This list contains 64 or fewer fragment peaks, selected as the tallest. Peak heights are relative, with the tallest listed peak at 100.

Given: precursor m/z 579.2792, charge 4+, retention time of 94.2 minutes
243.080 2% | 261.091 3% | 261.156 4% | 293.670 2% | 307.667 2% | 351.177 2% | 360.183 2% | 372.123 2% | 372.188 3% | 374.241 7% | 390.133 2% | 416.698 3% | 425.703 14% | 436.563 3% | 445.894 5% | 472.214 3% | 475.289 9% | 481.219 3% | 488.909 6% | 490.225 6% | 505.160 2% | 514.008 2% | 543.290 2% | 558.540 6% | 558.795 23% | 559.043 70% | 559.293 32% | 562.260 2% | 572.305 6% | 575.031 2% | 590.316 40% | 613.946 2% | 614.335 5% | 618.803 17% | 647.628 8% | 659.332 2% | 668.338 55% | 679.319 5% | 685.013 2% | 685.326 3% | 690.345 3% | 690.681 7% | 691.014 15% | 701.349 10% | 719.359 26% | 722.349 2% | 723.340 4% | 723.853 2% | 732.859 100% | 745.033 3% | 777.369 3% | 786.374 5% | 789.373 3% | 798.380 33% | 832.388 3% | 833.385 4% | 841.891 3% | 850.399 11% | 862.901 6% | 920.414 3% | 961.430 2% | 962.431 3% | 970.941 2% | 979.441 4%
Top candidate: ARLDSAEDQHLVEMEDTLNK (99%)
Modified residues: none; Formula: C95H156N28O37S; Bonds covered: 13 of 19; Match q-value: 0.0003; Protein: CAP-Gly domain-containing linker protein 1 (Clip1, Q922J3)
Ion assignments: y2 = 261.16; y3 = 374.24; y4 = 475.29; y5 = 590.32; y6 = 719.36; y6^2 = 360.18; y7 = 850.40; y7^2 = 425.70; y8 = 979.44; y8^2 = 490.23; y13^2 = 786.37; b5 = 543.29; b6^2 = 307.67; b7^2 = 372.19; b10^2 = 562.26; b11^2 = 618.80; b12^2 = 668.34; b12^3 = 445.89; b13^2 = 732.86; b13^3 = 488.91; b14^2 = 798.38; b15^2 = 862.90; b16^2 = 920.41; b16^3 = 613.95; b17^2 = 970.94; b17^3 = 647.63; b18^3 = 685.33; b19^3 = 723.34; y5-H2O = 572.31; y6-H2O = 701.35; y6-H2O^2 = 351.18; y7-H2O = 832.39; y7-H2O^2 = 416.70; y8-H2O = 961.43; y8-H2O^2 = 481.22; y13-H2O^2 = 777.37; y14-H2O^2 = 841.89; b12-H2O^2 = 659.33; b13-H2O^2 = 723.85; b14-H2O^2 = 789.37; precursor-NH3^4 = 575.03; internal-EM-H2O = 243.08; internal-EM = 261.09; internal-EME-H2O = 372.12; internal-EME = 390.13; internal-EMED = 505.16

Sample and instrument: The sample was taken from Mus musculus. Experimental condition: run type: fraction series; strain: C57BL/6; material: hippocampus; extract: synaptosome fraction; treatment: DSSO cross-linking; fraction: SCX fraction 18. The enzyme used for digestion was trypsin. The measurements used LTQ Orbitrap Elite as the mass spectrometer and CID for fragmentation.